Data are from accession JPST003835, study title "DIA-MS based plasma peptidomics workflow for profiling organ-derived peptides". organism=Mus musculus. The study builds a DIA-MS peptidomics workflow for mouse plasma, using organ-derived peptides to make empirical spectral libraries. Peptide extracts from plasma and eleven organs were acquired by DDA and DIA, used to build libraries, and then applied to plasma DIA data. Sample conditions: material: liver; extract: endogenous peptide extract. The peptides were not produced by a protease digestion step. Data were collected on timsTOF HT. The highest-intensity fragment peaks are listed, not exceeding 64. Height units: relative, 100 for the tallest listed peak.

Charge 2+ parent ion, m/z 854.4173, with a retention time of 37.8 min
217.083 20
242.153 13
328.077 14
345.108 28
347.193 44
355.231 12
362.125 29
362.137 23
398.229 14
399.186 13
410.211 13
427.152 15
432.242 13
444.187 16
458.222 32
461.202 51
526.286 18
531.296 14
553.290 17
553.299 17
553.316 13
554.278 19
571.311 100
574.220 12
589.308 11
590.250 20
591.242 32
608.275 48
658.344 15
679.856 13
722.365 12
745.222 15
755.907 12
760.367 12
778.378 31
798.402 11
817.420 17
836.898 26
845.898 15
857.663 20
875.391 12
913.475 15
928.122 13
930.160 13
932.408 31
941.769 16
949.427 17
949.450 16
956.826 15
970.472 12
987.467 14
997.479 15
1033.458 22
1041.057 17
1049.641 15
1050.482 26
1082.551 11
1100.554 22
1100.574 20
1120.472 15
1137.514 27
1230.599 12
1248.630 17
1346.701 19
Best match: SELQLSTGNGLFVNND (0.99)
Chemical formula: C72H114N20O28; Theoretical neutral mass: 1706.8111 Da; Precursor error: +5.2 ppm; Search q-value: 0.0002; Precursor neutral mass: 1706.820 Da
Assignments: 571.31 b5, 461.20 y4, 608.28 y5, 458.22 b4, 591.24 y5-NH3, 932.41 y9-NH3, 778.38 y7, 362.13 y3, 345.11 y3-NH3, 1137.51 y11, 1050.48 y10, 1100.55 b11, 1033.46 y10-NH3, 217.08 b2, 590.25 y5-H2O, 1346.70 b13, 554.28 b5-NH3, 949.43 y9, 553.30 b5-H2O, 845.90 precursor-NH3^2+, 1120.47 y11-NH3, 658.34 b6, 987.47 b10, 1230.60 b12-NH3, 875.39 y8-NH3, 760.37 y7-H2O, 798.40 b8-H2O, 1082.55 b11-H2O